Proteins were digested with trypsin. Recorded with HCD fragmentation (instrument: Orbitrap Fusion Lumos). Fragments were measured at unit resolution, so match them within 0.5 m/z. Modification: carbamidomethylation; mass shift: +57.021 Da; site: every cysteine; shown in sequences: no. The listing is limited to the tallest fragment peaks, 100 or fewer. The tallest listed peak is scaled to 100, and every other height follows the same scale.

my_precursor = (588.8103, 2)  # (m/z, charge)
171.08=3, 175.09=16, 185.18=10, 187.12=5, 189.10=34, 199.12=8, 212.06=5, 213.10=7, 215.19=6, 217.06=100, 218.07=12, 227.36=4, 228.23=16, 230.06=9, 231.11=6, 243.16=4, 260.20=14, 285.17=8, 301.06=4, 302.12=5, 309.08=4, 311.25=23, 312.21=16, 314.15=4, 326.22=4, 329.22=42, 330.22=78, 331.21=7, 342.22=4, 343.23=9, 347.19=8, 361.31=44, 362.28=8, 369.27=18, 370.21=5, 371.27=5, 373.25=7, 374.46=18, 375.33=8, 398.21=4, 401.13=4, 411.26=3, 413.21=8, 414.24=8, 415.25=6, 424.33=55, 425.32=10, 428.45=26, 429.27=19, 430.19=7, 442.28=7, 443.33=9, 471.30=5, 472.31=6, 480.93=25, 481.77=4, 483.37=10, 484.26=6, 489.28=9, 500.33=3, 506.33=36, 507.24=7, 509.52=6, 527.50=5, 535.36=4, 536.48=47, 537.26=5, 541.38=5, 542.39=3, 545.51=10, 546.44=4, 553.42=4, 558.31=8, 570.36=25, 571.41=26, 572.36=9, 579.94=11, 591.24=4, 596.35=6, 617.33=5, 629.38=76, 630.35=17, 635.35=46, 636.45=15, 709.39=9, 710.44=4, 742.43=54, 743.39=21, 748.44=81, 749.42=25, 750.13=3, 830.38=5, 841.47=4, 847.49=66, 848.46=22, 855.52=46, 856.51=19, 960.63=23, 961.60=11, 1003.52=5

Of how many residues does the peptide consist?
10 residues.

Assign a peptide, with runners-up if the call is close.
SEIVIEHGHR (secure)

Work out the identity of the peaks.
mz,ion
175.09,y1+
189.10,a2+
199.12,b2-H2O+
217.06,b2+
312.21,y2+ or b3-H2O+
330.22,b3+
369.27,y3+
370.21,y3+ M+1
411.26,b4-H2O+
424.33,y7++
429.27,b4+
430.19,b4+ M+1
480.93,y8++
489.28,y4-NH3+
506.33,y4+
507.24,y4+ M+1
542.39,b5+
545.51,y9++
579.94,precursor-H2O++
617.33,y5-H2O+
635.35,y5+
636.45,y5+ M+1
748.44,y6+
749.42,y6+ M+1
847.49,y7+
848.46,y7+ M+1
960.63,y8+
961.60,y8+ M+1

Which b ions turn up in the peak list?
b2, b3, b4 and b5.

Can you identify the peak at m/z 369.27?
m/z 369.27 is assigned as y3+, that is, the last 3 residues (GHR), charge 1+.

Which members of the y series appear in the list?
y1, y3, y4, y5, y6, y7, y8 and y9.